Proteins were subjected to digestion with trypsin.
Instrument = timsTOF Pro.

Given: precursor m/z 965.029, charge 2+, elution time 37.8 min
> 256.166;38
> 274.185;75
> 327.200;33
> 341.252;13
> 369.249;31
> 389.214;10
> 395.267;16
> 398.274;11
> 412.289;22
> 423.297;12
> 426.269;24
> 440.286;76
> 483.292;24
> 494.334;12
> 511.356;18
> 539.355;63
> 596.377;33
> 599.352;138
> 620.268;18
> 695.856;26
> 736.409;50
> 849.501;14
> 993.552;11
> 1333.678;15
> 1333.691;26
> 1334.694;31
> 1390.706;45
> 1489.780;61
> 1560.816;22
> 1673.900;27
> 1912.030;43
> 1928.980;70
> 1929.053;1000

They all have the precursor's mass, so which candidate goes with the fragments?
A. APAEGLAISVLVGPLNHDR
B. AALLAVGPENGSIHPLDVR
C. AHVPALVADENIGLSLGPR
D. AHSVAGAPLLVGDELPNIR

Best fit: B
Looking at matched b and y ions, we get 0 for A, 16 for B, 0 for C and 0 for D.

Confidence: 99%
Annotated peaks: b3 = 256.166; y2 = 274.185; a4 = 341.252; b4 = 369.249; y3 = 389.214; a5 = 412.289; b5 = 440.286; b6 = 539.355; b7 = 596.377; y5 = 599.352; y13 2+ = 695.856; y6 = 736.409; y7 = 849.501; y12 = 1333.691; y12 isotope = 1334.694; y13 = 1390.706; y14 = 1489.780; y15 = 1560.816; y16 = 1673.900; precursor = 1929.053